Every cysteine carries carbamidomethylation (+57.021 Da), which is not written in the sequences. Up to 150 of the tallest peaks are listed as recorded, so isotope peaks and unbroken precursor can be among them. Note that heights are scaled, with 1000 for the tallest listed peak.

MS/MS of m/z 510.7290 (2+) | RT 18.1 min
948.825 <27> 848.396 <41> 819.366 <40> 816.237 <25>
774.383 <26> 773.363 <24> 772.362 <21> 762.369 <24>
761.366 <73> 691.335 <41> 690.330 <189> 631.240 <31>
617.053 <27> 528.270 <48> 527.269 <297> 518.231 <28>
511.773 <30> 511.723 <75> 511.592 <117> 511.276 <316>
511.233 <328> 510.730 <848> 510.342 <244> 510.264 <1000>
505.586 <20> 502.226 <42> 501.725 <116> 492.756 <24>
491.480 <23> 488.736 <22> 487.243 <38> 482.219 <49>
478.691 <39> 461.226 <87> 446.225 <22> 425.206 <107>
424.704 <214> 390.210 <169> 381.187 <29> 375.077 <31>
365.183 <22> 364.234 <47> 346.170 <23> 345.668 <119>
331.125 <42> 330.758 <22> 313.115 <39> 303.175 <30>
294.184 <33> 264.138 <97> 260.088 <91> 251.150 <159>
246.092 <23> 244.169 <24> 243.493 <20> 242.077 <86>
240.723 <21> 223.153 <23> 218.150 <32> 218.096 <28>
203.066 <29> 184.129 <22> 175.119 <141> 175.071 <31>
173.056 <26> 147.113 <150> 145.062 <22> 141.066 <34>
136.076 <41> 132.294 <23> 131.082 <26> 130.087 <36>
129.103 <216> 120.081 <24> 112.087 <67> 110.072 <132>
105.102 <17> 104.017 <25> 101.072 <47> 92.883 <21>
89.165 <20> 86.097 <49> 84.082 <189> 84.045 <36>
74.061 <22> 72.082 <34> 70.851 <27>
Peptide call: GDSAYHSQR
Assignment confidence: confident, 99%
Modified residues: none
Molecular formula: C41H61N15O16
Monoisotopic mass: 1019.4421 Da
Explained intensity: 50%
Source protein: Receptor tyrosine-protein kinase erbB-3 (ERBB3, P21860)
Position in protein: 1128-1136
Neutral mass: 1019.443 Da
Order taken from the database: none
Identified fragments:
imm. Q-NH3	84.05
imm. Q	101.07
imm. H	110.07
imm. R-NH3	112.09
imm. Y	136.08
a2	145.06
b2	173.06
internal-DS-CO	175.07
y1	175.12
internal-DS	203.07
b3-H2O	242.08
b3	260.09
y4++	264.14
y2	303.18
b4-H2O	313.12
b4	331.13
y5++	345.67
y5++ isotope	346.17
y6++	381.19
y3	390.21
y7++	424.70
y7++ isotope	425.21
y8++	482.22
parent-H2O++	501.73
parent-H2O++ isotope	502.23
parent++	510.73
parent++ isotope	511.23
y4	527.27
y4 isotope	528.27
b6	631.24
y5	690.33
y5 isotope	691.34
y6	761.37
y6 isotope	762.37
y7	848.40

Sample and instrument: The sample originates from Homo sapiens. Conditions of this sample: material: glioblastoma cell line cells. The data were collected using HCD fragmentation.